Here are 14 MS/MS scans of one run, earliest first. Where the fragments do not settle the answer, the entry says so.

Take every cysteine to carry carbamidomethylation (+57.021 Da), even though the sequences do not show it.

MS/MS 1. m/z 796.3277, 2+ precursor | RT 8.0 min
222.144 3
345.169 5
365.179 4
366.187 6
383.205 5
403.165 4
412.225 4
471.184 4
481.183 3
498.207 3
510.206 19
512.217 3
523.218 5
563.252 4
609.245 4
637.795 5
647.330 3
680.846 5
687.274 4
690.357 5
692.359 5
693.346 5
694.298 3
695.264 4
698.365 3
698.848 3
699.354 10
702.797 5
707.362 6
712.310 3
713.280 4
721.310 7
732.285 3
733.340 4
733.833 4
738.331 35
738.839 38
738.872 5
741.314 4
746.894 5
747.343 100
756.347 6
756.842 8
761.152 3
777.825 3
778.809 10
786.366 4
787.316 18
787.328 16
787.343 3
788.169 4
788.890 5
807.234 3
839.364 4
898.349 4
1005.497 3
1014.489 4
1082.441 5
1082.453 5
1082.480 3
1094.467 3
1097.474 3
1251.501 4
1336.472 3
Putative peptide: VRSS[+79.9663]PSGNTQSS[+79.9663]PK (0.50); VRSS[+79.9663]PSGNTQS[+79.9663]SPK (0.25); VRS[+79.9663]SPSGNTQSS[+79.9663]PK (0.10); something unlisted (0.15)
Observed mass: 1590.641 Da
Explained peaks for the leading candidate:
m/z 747.343: parent-H3PO4²⁺
m/z 510.206: b4
m/z 787.328: parent-H2O²⁺
m/z 1082.453: y10
m/z 412.225: b4-H3PO4
m/z 898.349: y8
m/z 1094.467: b10
m/z 1336.472: y12
m/z 694.298: b6

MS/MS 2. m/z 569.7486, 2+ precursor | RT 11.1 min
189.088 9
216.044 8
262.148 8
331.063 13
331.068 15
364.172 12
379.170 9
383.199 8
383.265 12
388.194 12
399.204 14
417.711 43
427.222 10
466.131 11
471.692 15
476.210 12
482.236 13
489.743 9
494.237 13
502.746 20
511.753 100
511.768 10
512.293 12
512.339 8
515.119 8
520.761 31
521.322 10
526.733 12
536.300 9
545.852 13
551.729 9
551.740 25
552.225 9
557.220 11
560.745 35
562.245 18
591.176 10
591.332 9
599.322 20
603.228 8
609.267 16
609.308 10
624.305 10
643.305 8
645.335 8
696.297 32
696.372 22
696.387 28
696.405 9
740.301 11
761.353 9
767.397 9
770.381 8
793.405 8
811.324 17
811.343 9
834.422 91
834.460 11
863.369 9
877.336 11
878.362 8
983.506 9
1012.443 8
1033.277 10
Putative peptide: STSS[+79.9663]PSLHSR (0.98)
Intensity explained: 18% | Observed mass: 1137.483 Da
Explained peaks:
m/z 560.745: parent-H2O²⁺
m/z 520.761: parent-H3PO4²⁺
m/z 696.372: y6
m/z 599.322: y5
m/z 399.204: y3
m/z 512.293: y4
m/z 877.336: b8
m/z 189.088: b2
m/z 863.369: y7
m/z 383.199: y7-H3PO4²⁺
m/z 262.148: y2

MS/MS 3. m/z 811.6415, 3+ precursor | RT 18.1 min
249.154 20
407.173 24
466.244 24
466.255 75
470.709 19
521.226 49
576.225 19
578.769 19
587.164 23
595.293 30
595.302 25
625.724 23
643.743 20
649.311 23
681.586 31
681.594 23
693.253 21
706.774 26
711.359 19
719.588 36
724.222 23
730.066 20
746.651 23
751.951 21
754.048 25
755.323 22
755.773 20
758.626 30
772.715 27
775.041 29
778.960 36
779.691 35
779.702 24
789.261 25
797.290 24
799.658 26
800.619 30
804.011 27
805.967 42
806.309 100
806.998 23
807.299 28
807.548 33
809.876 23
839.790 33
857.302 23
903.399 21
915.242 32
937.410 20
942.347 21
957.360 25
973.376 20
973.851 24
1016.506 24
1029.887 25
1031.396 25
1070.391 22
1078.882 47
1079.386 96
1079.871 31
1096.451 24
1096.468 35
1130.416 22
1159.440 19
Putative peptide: YIDEY[+79.9663]RNDY[+79.9663]TQGCEPGHR (0.50); YIDEYRNDY[+79.9663]T[+79.9663]QGCEPGHR (0.30); YIDEY[+79.9663]RNDYT[+79.9663]QGCEPGHR (0.05)
Observed mass: 2431.903 Da
Explained peaks for the leading candidate:
m/z 1079.386: y16²⁺+i
m/z 466.255: y4
m/z 521.226: b4
m/z 1078.882: y16²⁺
m/z 805.967: parent-NH3³⁺
m/z 719.588: y16³⁺
m/z 839.790: b12²⁺
m/z 595.293: y5
m/z 755.323: y6
m/z 470.709: y8²⁺

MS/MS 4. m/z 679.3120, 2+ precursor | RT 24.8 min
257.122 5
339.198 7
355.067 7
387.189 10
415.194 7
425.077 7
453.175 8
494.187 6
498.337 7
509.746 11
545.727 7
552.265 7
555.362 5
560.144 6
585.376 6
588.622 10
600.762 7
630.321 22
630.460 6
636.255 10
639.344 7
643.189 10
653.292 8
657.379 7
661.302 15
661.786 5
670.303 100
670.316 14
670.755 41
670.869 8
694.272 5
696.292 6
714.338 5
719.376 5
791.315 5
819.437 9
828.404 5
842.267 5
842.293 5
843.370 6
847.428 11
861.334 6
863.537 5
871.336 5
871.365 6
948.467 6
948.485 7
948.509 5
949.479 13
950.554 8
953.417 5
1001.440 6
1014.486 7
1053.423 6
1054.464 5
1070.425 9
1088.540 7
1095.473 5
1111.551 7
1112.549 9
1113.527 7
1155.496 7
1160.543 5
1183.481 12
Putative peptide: EREDY[+79.9663]SPLIR (0.98)
Intensity explained: 30% | Observed mass: 1356.609 Da
Explained peaks:
m/z 670.303: parent-H2O²⁺
m/z 630.321: parent-H3PO4²⁺
m/z 1183.481: b9
m/z 1070.425: b8
m/z 498.337: y4
m/z 415.194: b3
m/z 585.376: y5
m/z 842.267: b6-H2O
m/z 1054.464: y8-H2O
m/z 828.404: y6

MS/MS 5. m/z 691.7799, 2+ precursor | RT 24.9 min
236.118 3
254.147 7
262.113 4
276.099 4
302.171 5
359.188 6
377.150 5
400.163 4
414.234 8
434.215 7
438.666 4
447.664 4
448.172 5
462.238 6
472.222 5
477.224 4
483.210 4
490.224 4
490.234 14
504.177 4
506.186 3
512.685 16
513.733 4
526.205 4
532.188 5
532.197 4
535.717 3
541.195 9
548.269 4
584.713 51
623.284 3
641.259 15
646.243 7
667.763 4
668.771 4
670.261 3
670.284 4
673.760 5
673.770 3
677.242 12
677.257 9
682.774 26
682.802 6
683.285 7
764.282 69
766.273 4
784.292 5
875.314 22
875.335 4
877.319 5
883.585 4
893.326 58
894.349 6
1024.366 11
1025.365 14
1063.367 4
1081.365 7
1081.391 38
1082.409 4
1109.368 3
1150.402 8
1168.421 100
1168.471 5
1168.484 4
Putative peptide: TLSGMESY[+79.9663]CVR (0.99)
Intensity explained: 74% | Observed mass: 1381.545 Da
Explained peaks:
m/z 1168.421: y9
m/z 764.282: y5
m/z 893.326: y6
m/z 584.713: y9²⁺
m/z 1081.391: y8
m/z 682.774: parent-H2O²⁺
m/z 875.314: y6-H2O
m/z 512.685: y7²⁺
m/z 641.259: y10²⁺
m/z 490.234: b5
m/z 1025.365: y7+i
m/z 677.242: y4
m/z 1024.366: y7
m/z 541.195: y8²⁺
m/z 1150.402: y9-H2O
m/z 434.215: y3
m/z 359.188: b4
m/z 462.238: a5
m/z 302.171: b3
m/z 532.188: y8-H2O²⁺
m/z 472.222: b5-H2O
m/z 504.177: y7-NH3²⁺
m/z 276.099: SGM internal
m/z 1063.367: y8-H2O
m/z 1109.368: b9

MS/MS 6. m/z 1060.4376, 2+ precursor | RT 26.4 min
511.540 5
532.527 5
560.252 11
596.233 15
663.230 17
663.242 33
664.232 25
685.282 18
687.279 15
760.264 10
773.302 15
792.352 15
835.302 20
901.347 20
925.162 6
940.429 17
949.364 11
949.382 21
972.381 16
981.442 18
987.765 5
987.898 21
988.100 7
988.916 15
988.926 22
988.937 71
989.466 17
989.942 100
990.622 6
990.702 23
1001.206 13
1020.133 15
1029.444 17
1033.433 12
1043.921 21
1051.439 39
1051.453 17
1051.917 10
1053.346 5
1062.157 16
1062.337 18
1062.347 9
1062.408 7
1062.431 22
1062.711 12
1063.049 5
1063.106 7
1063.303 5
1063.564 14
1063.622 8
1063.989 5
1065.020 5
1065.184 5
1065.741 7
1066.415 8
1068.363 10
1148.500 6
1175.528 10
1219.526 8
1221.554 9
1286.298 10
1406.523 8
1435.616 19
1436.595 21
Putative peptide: THTDTESEASILGDSGEY[+79.9663]K (0.90)
Intensity explained: 21% | Observed mass: 2118.861 Da
Explained peaks:
m/z 1051.439: parent-H2O²⁺
m/z 663.242: y5
m/z 901.347: b8
m/z 835.302: y7
m/z 1435.616: y13
m/z 685.282: b6
m/z 972.381: b9
m/z 792.352: b16-H2O²⁺
m/z 760.264: y6-H2O
m/z 1051.917: parent-NH3²⁺
m/z 1219.526: y11
m/z 1148.500: y10

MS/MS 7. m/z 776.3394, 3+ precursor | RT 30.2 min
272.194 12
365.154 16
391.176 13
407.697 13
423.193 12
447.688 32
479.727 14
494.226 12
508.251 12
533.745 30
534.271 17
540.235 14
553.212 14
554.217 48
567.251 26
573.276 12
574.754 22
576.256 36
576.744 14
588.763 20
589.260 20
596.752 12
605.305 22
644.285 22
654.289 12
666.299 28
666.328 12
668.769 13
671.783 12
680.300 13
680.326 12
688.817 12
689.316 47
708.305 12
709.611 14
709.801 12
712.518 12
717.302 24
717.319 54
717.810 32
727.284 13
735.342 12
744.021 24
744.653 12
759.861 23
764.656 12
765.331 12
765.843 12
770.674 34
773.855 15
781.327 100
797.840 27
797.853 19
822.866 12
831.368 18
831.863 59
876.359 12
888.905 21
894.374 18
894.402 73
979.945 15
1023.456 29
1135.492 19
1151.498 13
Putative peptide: YRDVAECGPQQELDLNS[+79.9663]PR (0.99)
Intensity explained: 52% | Observed mass: 2325.996 Da
Explained peaks:
m/z 781.327: y6
m/z 894.402: y7
m/z 717.319: y12²⁺
m/z 576.256: y9²⁺
m/z 770.674: parent-NH3³⁺
m/z 717.810: b12²⁺+i
m/z 447.688: b7²⁺
m/z 1023.456: y8
m/z 666.299: y5
m/z 567.251: y9-H2O²⁺
m/z 717.302: b12²⁺
m/z 644.285: b11-NH3²⁺
m/z 605.305: b5
m/z 589.260: b10²⁺+i
m/z 588.763: b10²⁺
m/z 831.368: b14²⁺
m/z 894.374: b7
m/z 534.271: b4
m/z 773.855: b13²⁺
m/z 553.212: y4
m/z 680.300: y11-NH3²⁺
m/z 1151.498: y9
m/z 765.331: b13-NH3²⁺
m/z 876.359: b7-H2O
m/z 688.817: y11²⁺
m/z 708.305: b12-H2O²⁺
m/z 822.866: b14-NH3²⁺

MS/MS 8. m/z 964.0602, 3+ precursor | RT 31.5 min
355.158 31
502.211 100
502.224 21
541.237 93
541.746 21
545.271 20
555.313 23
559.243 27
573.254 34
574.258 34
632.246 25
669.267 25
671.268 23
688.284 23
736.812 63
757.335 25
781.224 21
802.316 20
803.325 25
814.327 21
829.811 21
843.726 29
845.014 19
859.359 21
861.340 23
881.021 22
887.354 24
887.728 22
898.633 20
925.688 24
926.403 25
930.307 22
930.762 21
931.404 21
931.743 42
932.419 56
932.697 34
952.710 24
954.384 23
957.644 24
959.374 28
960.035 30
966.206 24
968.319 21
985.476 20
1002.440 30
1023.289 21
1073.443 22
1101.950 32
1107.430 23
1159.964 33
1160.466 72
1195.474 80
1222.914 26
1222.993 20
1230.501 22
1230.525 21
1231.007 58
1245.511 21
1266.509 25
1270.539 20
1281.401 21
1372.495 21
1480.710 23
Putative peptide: TEEAAADGGGGMQNEPLT[+79.9663]PGY[+79.9663]HGFPAR (0.90)
Intensity explained: 28% | Observed mass: 2889.159 Da
Explained peaks:
m/z 502.211: b5
m/z 541.237: y9²⁺
m/z 736.812: y12²⁺
m/z 1231.007: y23²⁺+i
m/z 931.743: parent-H3PO4³⁺+i
m/z 573.254: b6
m/z 1101.950: y20²⁺
m/z 688.284: b7
m/z 1230.501: y23²⁺
m/z 1073.443: y19²⁺
m/z 931.404: parent-H3PO4³⁺
m/z 802.316: b9

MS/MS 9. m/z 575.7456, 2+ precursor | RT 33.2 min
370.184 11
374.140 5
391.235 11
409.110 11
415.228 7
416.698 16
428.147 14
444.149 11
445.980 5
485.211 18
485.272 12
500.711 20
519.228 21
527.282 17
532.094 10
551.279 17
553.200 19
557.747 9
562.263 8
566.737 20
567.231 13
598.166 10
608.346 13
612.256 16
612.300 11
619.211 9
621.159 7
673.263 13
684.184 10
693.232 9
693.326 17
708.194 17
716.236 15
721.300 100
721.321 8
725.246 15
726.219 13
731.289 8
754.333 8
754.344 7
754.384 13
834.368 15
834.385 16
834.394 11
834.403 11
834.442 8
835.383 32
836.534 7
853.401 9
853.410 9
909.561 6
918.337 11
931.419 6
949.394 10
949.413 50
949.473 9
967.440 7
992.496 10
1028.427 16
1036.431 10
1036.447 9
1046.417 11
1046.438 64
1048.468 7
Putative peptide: NSDLY[+79.9663]SIMK (0.98)
Intensity explained: 23% | Observed mass: 1149.477 Da
Explained peaks:
m/z 721.300: y5
m/z 949.413: y7
m/z 566.737: parent-H2O²⁺
m/z 834.385: y6
m/z 567.231: parent-NH3²⁺
m/z 391.235: y3
m/z 1036.447: y8

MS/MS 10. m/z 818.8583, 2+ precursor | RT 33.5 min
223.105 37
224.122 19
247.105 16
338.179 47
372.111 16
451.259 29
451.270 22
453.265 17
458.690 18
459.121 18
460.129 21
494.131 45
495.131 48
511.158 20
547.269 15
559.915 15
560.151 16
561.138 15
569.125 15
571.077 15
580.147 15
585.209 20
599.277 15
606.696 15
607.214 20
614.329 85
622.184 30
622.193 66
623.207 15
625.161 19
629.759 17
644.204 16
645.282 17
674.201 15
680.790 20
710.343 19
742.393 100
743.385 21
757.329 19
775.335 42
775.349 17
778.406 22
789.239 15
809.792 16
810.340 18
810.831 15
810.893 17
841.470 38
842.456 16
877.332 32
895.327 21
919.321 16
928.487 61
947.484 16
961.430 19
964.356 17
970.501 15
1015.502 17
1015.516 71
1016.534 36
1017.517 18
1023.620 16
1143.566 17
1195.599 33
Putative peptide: SYY[+79.9663]QSSVQYLYR (0.95)
Intensity explained: 41% | Observed mass: 1635.702 Da
Explained peaks:
m/z 742.393: y5
m/z 614.329: y4
m/z 1015.516: y8
m/z 622.193: b4
m/z 928.487: y7
m/z 338.179: y2
m/z 494.131: b3
m/z 775.335: y11²⁺
m/z 841.470: y6
m/z 223.105: a2
m/z 451.270: y3
m/z 895.327: b7
m/z 810.340: parent-NH3²⁺
m/z 1143.566: y9

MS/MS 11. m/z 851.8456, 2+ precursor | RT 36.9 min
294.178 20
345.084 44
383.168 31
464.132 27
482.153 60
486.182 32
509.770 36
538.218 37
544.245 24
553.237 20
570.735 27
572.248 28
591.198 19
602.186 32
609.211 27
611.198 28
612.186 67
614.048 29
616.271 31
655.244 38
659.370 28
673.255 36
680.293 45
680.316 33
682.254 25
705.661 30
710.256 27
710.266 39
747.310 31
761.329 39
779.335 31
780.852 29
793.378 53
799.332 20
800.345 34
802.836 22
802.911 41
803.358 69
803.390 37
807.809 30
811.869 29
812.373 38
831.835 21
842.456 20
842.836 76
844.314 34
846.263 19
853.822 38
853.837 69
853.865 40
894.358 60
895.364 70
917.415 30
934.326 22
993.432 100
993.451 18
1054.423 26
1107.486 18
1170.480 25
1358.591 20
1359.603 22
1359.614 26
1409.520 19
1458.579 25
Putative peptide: TY[+79.9663]HEVVDEIY[+79.9663]FK (0.95)
Intensity explained: 27% | Observed mass: 1701.677 Da
Explained peaks:
m/z 993.432: y7
m/z 842.836: parent-H2O²⁺
m/z 482.153: b3
m/z 894.358: y6
m/z 345.084: b2
m/z 761.329: y5-H2O
m/z 779.335: y5
m/z 464.132: b3-H2O
m/z 609.211: Y[+79.9663]HEV internal
m/z 710.256: b5
m/z 682.254: a5
m/z 1359.603: y10+i
m/z 294.178: y2
m/z 1358.591: y10
m/z 1409.520: b10

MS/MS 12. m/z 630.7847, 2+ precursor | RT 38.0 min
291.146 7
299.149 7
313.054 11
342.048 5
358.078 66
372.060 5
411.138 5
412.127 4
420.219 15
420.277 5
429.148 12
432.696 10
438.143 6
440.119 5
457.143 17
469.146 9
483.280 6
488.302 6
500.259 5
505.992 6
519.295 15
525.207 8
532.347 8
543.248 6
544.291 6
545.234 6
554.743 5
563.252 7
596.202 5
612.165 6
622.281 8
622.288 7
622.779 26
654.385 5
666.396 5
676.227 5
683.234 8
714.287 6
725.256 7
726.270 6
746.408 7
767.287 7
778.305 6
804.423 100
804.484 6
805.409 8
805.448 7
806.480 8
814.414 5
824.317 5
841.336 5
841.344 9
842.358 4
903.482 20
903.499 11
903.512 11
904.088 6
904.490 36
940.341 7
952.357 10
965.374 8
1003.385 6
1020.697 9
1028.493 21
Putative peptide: Y[+79.9663]NVGDLVWSK (0.90)
Intensity explained: 41% | Observed mass: 1259.555 Da
Explained peaks:
m/z 804.423: y7
m/z 358.078: b2
m/z 457.143: b3
m/z 420.219: y3
m/z 519.295: y4
m/z 429.148: a3
m/z 903.499: y8
m/z 841.344: b7
m/z 622.281: parent-NH3²⁺
m/z 725.256: b6-NH3
m/z 612.165: b5-NH3
m/z 440.119: b3-NH3
m/z 500.259: y9-H2O²⁺
m/z 824.317: b7-NH3

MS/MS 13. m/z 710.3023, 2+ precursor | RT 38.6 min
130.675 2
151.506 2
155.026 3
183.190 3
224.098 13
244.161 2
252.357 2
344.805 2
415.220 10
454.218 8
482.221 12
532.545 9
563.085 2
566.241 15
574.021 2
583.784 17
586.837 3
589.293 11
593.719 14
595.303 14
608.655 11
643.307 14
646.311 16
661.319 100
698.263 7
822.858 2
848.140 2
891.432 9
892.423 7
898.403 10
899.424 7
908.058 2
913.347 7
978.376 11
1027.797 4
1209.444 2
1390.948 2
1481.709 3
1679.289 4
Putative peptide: SSPGLS[+79.9663]DTIFCR (0.35); SS[+79.9663]PGLSDTIFCR (0.35); S[+79.9663]SPGLSDTIFCR (0.15); something unlisted (0.15)
Observed mass: 1418.590 Da
Explained peaks for the leading candidate:
m/z 661.319: parent-H3PO4²⁺
m/z 566.241: y9-NH3²⁺
m/z 595.303: y4
m/z 482.221: y3
m/z 978.376: y7

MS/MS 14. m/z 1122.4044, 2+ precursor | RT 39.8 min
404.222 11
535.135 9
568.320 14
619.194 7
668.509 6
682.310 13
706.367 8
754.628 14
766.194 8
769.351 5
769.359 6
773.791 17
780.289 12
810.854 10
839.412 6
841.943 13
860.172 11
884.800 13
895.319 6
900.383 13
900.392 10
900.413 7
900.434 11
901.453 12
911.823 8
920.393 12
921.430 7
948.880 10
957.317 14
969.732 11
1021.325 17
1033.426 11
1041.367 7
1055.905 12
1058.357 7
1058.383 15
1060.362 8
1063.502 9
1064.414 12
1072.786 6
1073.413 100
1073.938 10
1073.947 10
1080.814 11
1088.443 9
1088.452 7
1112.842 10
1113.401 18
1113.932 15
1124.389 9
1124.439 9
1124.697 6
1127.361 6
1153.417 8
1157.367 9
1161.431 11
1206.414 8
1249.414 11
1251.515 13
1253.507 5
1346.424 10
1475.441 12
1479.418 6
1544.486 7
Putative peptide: S[+79.9663]M[+15.9949]GYDDLDYGMMSDYGTAR (0.90)
Intensity explained: 33% | Observed mass: 2242.794 Da
Explained peaks:
m/z 1073.413: parent-H3PO4²⁺
m/z 1113.401: parent-H2O²⁺
m/z 1058.383: b9-H3PO4
m/z 682.310: y6
m/z 1251.515: y11
m/z 780.289: b7-H3PO4
m/z 1475.441: b12
m/z 404.222: y4
m/z 900.392: y8
m/z 535.135: b4
m/z 1088.452: y10
m/z 1544.486: b13-H2O
m/z 895.319: b8-H3PO4
m/z 769.351: y7

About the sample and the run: The sample is from Homo sapiens. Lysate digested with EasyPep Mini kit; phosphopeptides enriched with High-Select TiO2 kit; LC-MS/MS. The sample: strain: HEK293T; material: cell lysate; extract: TiO2 phosphopeptide enrichment. Digestion: trypsin.